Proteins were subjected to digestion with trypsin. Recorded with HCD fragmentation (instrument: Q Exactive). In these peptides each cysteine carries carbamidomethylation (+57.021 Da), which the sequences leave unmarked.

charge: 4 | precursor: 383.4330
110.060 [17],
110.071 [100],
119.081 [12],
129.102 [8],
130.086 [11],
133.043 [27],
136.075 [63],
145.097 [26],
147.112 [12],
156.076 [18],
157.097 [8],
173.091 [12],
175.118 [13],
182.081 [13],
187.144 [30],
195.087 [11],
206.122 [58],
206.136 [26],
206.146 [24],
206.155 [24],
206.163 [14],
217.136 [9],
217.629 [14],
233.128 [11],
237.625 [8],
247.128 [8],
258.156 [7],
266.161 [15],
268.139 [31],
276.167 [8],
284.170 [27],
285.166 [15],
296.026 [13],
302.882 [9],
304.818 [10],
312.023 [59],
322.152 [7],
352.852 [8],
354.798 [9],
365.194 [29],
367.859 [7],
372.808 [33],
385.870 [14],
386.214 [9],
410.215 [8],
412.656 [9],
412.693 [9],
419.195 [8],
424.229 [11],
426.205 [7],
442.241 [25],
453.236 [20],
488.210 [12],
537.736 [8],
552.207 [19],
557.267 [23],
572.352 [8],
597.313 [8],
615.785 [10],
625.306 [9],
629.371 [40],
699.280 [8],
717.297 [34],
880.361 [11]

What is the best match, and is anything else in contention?
ATQRPPYCDGTHK - 99%

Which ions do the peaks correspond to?
110.07 -> H immonium, 129.10 -> y1-H2O, 130.09 -> y1-NH3, 133.04 -> C(cam) immonium, 136.08 -> Y immonium, 145.10 -> a2, 147.11 -> y1, 173.09 -> b2, 266.16 -> y2-H2O, 284.17 -> y2, 386.21 -> internal-TQR, 424.23 -> y4-H2O, 442.24 -> y4, 537.74 -> y9++, 557.27 -> y5, 615.79 -> y10++, 699.28 -> y6-H2O, 717.30 -> y6, 880.36 -> y7

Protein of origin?
CDGSH iron-sulfur domain-containing protein 3, mitochondrial (Cisd3, B1AR13), residues 112 to 124.

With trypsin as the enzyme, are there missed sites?
No missed cleavages.

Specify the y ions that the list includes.
y1, y2, y4, y5, y6, y7, y9 and y10.

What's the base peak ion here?
m/z 110.071: H immonium, the immonium ion of histidine.